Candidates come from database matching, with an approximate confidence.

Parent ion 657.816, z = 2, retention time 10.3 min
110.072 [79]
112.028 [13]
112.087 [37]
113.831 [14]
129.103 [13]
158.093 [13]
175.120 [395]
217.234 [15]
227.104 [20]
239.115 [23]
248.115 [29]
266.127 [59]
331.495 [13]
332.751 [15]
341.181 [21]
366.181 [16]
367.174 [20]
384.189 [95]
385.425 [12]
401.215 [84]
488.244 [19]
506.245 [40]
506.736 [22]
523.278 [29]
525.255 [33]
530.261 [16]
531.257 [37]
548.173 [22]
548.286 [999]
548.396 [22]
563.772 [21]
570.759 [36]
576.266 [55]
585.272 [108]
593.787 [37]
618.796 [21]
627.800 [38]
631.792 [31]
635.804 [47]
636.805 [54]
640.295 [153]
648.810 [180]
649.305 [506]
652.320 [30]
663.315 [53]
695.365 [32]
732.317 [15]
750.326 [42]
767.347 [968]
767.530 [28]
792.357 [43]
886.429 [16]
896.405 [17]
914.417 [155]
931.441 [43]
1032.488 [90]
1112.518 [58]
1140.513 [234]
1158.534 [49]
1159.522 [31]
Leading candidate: GAHTREDFPER (almost certain, 99%)
Calculated monoisotopic mass: 1313.6113 Da | Explained intensity: 84% | Bond coverage: 8 of 10 | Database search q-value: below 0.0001 | Order not shown by the fragments: G1-A2, P9-E10
Peak labels:
ion	m/z
y4	548.286
b7	767.347
p-NH3²⁺	649.305
y1	175.120
b10	1140.513
p-H2O²⁺	648.810
b8	914.417
y9-NH3²⁺	585.272
y3-NH3	384.189
y8-NH3	1032.488
y3	401.215
immonium H	110.072
b3	266.127
a10	1112.518
y5	663.315
y6	792.357
y7-NH3	931.441
b7-NH3	750.326
immonium R-NH3	112.087
y4-NH3	531.257
y9²⁺	593.787
b10²⁺	570.759
y8²⁺	525.255
b6	652.320
b5	523.278
b3-H2O	248.115
internal HT	239.115
b4	367.174
internal PE	227.104
b8-H2O	896.405
y1-NH3	158.093

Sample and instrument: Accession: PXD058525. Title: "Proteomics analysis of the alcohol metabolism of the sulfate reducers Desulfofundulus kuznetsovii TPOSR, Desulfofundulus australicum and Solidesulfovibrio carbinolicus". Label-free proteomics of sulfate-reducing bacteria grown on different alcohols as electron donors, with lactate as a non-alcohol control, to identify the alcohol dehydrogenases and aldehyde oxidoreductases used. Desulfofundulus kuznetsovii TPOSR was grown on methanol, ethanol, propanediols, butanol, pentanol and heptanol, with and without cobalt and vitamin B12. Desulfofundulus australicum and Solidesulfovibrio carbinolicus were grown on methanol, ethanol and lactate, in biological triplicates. Recorded for this sample: material: cells; genotype: wild type; treatment: electron donor: methanol; dose: 20 mM; medium: sulfate basal medium with cobalt and vitamin B12; time: mid-exponential phase. Protease: trypsin. The spectra come from Orbitrap Exploris 480, and fragmentation was by HCD.